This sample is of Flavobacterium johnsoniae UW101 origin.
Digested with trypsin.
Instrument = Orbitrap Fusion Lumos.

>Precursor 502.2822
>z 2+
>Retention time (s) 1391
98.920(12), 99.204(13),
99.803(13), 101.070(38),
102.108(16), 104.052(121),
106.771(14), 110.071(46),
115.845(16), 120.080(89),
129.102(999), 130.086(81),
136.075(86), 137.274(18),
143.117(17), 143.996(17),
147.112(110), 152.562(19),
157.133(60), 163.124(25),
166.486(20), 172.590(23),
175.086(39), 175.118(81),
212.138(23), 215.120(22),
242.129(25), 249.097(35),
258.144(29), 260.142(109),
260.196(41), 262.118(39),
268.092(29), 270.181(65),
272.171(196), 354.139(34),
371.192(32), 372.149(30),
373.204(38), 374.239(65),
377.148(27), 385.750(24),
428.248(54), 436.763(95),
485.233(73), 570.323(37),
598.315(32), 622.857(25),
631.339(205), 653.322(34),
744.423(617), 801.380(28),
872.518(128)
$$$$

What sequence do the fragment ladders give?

Precursor: m/z 502.2822; charge: 2+; neutral mass: 1002.550 Da.

Starting from water plus a proton (19.018), the y series reads from the C-terminus:
y1 147.112: +128.094 = K
y2 260.196: +113.084 = L/I
y3 374.239: +114.043 = N
y5 631.339: +257.100 = possibly A + W, or C(+57.02) + P, or E + Q
y6 744.423: +113.084 = L/I
y7 872.518: +128.095 = K
From the end of the y ladder to the whole peptide (MH+): 131.04 = M

From these steps alone: MKL<257.100>NLK. Mass does not tell L from I, so L stands for either.

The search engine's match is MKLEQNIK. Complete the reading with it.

Gap 257.100 -> EQ (257.101)
The whole peptide comes to 1002.553 Da, against 1002.550 measured.

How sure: 0.99
Peaks accounted for: imm(Q) = 101.070 | imm(M) = 104.052 | y1-H2O = 129.102 | y1-NH3 = 130.086 | y1 = 147.112 | b2-H2O = 242.129 | b2 = 260.142 | y2 = 260.196 | internal EQN-H2O = 354.139 | internal LEQ = 371.192 | internal EQN = 372.149 | y3 = 374.239 | y7-NH3++ = 428.248 | y7++ = 436.763 | internal LEQN = 485.233 | y5 = 631.339 | y6 = 744.423 | y7 = 872.518